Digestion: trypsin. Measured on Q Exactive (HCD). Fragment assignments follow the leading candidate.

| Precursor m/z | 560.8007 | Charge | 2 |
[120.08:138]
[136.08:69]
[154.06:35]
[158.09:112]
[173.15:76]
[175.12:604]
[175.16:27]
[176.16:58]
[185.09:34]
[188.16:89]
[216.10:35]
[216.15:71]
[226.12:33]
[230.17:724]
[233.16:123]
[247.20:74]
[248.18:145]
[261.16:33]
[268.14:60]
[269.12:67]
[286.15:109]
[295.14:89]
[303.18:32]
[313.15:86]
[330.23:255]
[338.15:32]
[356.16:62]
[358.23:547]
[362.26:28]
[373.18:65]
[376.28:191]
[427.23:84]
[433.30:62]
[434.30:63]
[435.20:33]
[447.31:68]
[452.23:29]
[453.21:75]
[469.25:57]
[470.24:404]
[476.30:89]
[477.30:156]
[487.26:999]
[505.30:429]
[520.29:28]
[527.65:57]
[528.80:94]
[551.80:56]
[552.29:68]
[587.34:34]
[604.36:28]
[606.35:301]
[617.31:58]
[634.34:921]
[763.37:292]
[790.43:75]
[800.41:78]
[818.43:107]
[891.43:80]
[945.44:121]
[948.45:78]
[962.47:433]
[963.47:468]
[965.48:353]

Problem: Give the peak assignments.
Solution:
immonium F 120.08
y1-NH3 158.09
y1 175.12
internal PS 185.09
internal SQ 216.10
cleaved tag 230.17
y2-NH3 286.15
internal PSQ-H2O 295.14
y2 303.18
internal PSQ 313.15
a1 330.23
b1 358.23
y3-NH3 373.18
y4-H2O 469.25
y4-NH3 470.24
a2 477.30
y4 487.26
b2 505.30
prec-H2O++ 551.80
prec-NH3++ 552.29
a3 606.35
b3-NH3 617.31
b3 634.34
y6 763.37
a5 790.43
b5-H2O 800.41
b5 818.43

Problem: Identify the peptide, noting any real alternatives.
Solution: [TMT6plex]-QFEPSQR
Confidence: strong
Next best: nothing close

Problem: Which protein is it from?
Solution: ATP-dependent RNA helicase A (DHX9, Q08211), residues 317 to 323.